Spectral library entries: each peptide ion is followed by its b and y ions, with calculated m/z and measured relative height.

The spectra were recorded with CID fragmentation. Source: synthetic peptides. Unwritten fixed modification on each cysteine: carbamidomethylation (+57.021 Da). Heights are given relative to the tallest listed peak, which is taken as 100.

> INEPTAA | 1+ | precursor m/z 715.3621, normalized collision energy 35
<peaks>
262.140: 3 [y3]
357.177: 4 [b3]
359.193: 79 [y4]
454.230: 4 [b4]
488.235: 23 [y5]
555.277: 8 [b5]
602.278: 2 [y6]
626.314: 100 [b6]
</peaks>

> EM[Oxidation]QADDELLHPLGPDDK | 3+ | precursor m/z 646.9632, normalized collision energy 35
<peaks>
262.140: 4 [y2]
277.085: 1 [b2]
322.666: 2 [y6(2+)]
371.193: 2 [y7(2+)]
439.722: 29 [y8(2+)]
474.219: 1 [y4]
496.264: 8 [y9(2+)]
531.241: 2 [y5]
552.806: 17 [y10(2+)]
591.208: 4 [b5]
599.756: 3 [b10(2+)]
617.327: 13 [y11(2+)]
674.841: 38 [y12(2+)]
732.354: 100 [y13(2+)]
733.335: 18 [b13(2+)]
741.378: 10 [y7]
767.873: 75 [y14(2+)]
831.902: 50 [y15(2+)]
839.375: 5 [b15(2+)]
878.437: 3 [y8]
896.888: 1 [b16(2+)]
</peaks>

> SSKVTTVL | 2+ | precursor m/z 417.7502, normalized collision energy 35
<peaks>
132.102: 22 [y1]
175.071: 11 [b2]
231.170: 6 [y2]
302.669: 6 [b6(2+)]
303.166: 7 [b3]
330.718: 2 [y6(2+)]
332.218: 7 [y3]
352.203: 23 [b7(2+)]
374.234: 2 [y7(2+)]
402.235: 8 [b4]
433.266: 3 [y4]
503.282: 12 [b5]
532.334: 4 [y5]
604.330: 14 [b6]
660.429: 11 [y6]
703.398: 100 [b7]
</peaks>

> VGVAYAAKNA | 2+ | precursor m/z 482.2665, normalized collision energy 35
<peaks>
157.097: 4 [b2]
204.098: 15 [y2]
256.166: 15 [b3]
319.169: 1 [y6(2+)]
327.203: 26 [b4]
332.193: 18 [y3]
354.687: 1 [y7(2+)]
403.230: 32 [y4]
404.222: 20 [y8(2+)]
437.743: 91 [b9(2+)]
474.267: 100 [y5]
490.266: 11 [b5]
561.303: 21 [b6]
632.340: 22 [b7]
637.330: 58 [y6]
708.367: 33 [y7]
760.435: 38 [b8]
807.436: 8 [y8]
864.457: 7 [y9]
874.478: 3 [b9]
</peaks>

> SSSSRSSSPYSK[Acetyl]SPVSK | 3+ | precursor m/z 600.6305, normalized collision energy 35
<peaks>
234.145: 4 [y2]
344.205: 1 [y6(2+)]
383.670: 2 [b8(2+)]
387.721: 11 [y7(2+)]
430.266: 13 [y4]
432.196: 7 [b9(2+)]
505.237: 13 [b5]
513.728: 20 [b10(2+)]
517.298: 19 [y5]
517.779: 100 [y9(2+)]
557.244: 10 [b11(2+)]
561.295: 9 [y10(2+)]
592.269: 4 [b6]
642.297: 10 [b12(2+)]
648.328: 1 [y12(2+)]
679.301: 6 [b7]
685.813: 11 [b13(2+)]
687.404: 16 [y6]
726.378: 2 [y13(2+)]
766.333: 45 [b8]
769.894: 8 [y14(2+)]
774.436: 41 [y7]
783.873: 11 [b15(2+)]
813.410: 40 [y15(2+)]
827.389: 9 [b16(2+)]
856.926: 1 [y16(2+)]
937.499: 7 [y8]
1026.449: 8 [b10]
1034.552: 5 [y9]
</peaks>

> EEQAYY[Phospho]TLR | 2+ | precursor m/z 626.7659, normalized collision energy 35
<peaks>
259.092: 3 [b2]
288.203: 8 [y2]
316.644: 3 [y4(2+)]
387.151: 6 [b3]
389.251: 26 [y3]
398.175: 5 [y5(2+)]
433.694: 2 [y6(2+)]
458.188: 8 [b4]
497.723: 33 [y7(2+)]
562.245: 9 [y8(2+)]
632.280: 67 [y4]
795.344: 100 [y5]
864.281: 3 [b6]
866.381: 70 [y6]
965.329: 2 [b7]
994.439: 5 [y7]
1078.413: 5 [b8]
1123.482: 1 [y8]
</peaks>

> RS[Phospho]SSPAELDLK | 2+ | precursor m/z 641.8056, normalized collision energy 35
<peaks>
260.197: 100 [y2]
298.115: 2 [b5(2+)]
324.107: 15 [b2]
333.634: 1 [b6(2+)]
344.697: 1 [y6(2+)]
375.224: 17 [y3]
393.224: 3 [y7(2+)]
398.155: 4 [b7(2+)]
411.139: 3 [b3]
436.740: 1 [y8(2+)]
454.697: 72 [b8(2+)]
480.256: 25 [y9(2+)]
488.308: 43 [y4]
498.171: 13 [b4]
512.211: 8 [b9(2+)]
563.755: 7 [y10(2+)]
568.753: 17 [b10(2+)]
595.224: 6 [b5]
617.350: 17 [y5]
666.261: 7 [b6]
688.388: 3 [y6]
785.440: 36 [y7]
795.303: 34 [b7]
872.472: 9 [y8]
908.387: 18 [b8]
959.504: 23 [y9]
1023.414: 94 [b9]
1126.503: 2 [y10]
1136.498: 23 [b10]
</peaks>

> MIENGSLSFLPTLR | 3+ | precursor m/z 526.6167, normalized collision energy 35
<peaks>
175.119: 2 [y1]
243.655: 4 [y4(2+)]
245.132: 3 [b2]
300.197: 3 [y5(2+)]
374.174: 3 [b3]
473.790: 2 [y8(2+)]
486.303: 100 [y4]
488.217: 3 [b4]
517.306: 26 [y9(2+)]
545.239: 4 [b5]
599.388: 14 [y5]
632.271: 2 [b6]
667.359: 8 [y12(2+)]
745.355: 6 [b7]
746.456: 7 [y6]
832.387: 9 [b8]
833.488: 4 [y7]
979.455: 41 [b9]
1092.539: 7 [b10]
</peaks>

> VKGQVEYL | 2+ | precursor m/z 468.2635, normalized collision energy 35
<peaks>
132.102: 1 [y1]
207.129: 1 [b4(2+)]
228.171: 20 [b2]
285.192: 4 [b3]
295.165: 92 [y2]
321.184: 1 [b6(2+)]
402.716: 51 [b7(2+)]
413.251: 28 [b4]
418.729: 5 [y7(2+)]
424.208: 30 [y3]
512.319: 47 [b5]
523.276: 19 [y4]
641.362: 100 [b6]
651.335: 2 [y5]
708.356: 33 [y6]
804.425: 91 [b7]
836.451: 5 [y7]
</peaks>

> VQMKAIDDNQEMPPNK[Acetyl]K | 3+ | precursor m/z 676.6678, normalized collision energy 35
<peaks>
228.134: 3 [b2]
313.187: 23 [y5(2+)]
317.218: 3 [y2]
336.199: 2 [b6(2+)]
359.175: 3 [b3]
378.707: 4 [y6(2+)]
431.261: 3 [y3]
443.229: 2 [y7(2+)]
451.226: 2 [b8(2+)]
487.270: 6 [b4]
507.258: 2 [y8(2+)]
508.247: 4 [b9(2+)]
528.314: 12 [y4]
558.307: 4 [b5]
564.279: 11 [y9(2+)]
572.277: 17 [b10(2+)]
621.793: 3 [y10(2+)]
625.367: 100 [y5]
636.798: 51 [b11(2+)]
671.391: 10 [b6]
702.318: 42 [b12(2+)]
750.845: 16 [b13(2+)]
756.407: 31 [y6]
771.367: 2 [y13(2+)]
786.418: 15 [b7]
799.371: 3 [b14(2+)]
835.414: 2 [y14(2+)]
856.393: 4 [b15(2+)]
885.450: 17 [y7]
901.445: 17 [b8]
941.445: 13 [b16(2+)]
964.964: 2 [y16(2+)]
1013.508: 3 [y8]
1015.488: 4 [b9]
1127.551: 8 [y9]
1143.546: 2 [b10]
1272.589: 3 [b11]
1403.629: 6 [b12]
</peaks>

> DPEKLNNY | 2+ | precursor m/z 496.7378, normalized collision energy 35
<peaks>
182.081: 84 [y1]
213.087: 19 [b2]
292.158: 4 [b5(2+)]
296.124: 37 [y2]
342.130: 30 [b3]
390.698: 4 [y6(2+)]
406.201: 88 [b7(2+)]
410.167: 30 [y3]
439.224: 61 [y7(2+)]
470.225: 61 [b4]
523.251: 21 [y4]
583.309: 26 [b5]
651.346: 37 [y5]
697.352: 53 [b6]
780.389: 39 [y6]
811.394: 100 [b7]
</peaks>

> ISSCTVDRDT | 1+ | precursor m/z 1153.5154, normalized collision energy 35
<peaks>
391.194: 26 [y3]
506.221: 1 [y4]
605.289: 3 [y5]
648.302: 2 [b6]
706.337: 3 [y6]
763.329: 2 [b7]
866.367: 3 [y7]
919.430: 22 [b8]
953.399: 9 [y8]
1034.457: 100 [b9]
1040.431: 2 [y9]
</peaks>